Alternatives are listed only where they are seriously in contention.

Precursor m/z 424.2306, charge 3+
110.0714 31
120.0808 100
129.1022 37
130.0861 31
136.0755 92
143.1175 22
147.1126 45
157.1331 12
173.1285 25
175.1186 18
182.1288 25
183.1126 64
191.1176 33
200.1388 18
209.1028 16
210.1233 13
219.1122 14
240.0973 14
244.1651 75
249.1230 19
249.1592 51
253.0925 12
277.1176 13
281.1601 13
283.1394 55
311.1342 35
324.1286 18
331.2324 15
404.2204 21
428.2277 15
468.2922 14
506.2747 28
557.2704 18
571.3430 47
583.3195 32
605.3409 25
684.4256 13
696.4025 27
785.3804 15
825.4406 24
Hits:
  QVAFEIDHAIK (very high, 99%)
Chemical formula: C58H91N15O17; Precursor mass error: -1.4 ppm; Share of listed intensity explained: 41%; Order taken from the database: Q1-F4, A9-I10
Peak assignments: {"Imm-H": 110.0714, "Imm-F": 120.0808, "y1-H2O": 129.1022, "y1-NH3": 130.0861, "y1": 147.1126, "a2": 200.1388, "b2-H2O": 210.1233, "b3-H2O": 281.1601, "int DHA": 324.1286, "y3": 331.2324, "y7-H2O^2": 404.2204, "b4-H2O": 428.2277, "y4": 468.2922, "b5-H2O": 557.2704, "y5": 583.3195, "y6": 696.4025, "b7-H2O": 785.3804, "y7": 825.4406}

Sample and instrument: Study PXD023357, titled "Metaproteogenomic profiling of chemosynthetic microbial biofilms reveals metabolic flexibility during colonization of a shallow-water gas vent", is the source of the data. Conditions of this sample: organism: microbial mat metagenome (Epsilon- and Gammaproteobacteria); material: filamentous microbial biofilm; setting: shallow-water marine gas vent, about 3 m depth; extract: total protein, Laemmli buffer and urea, in-gel trypsin digest; method: label-free nanoLC-MS/MS, C18, Q Exactive HF, data-dependent acquisition. For digestion, trypsin was used.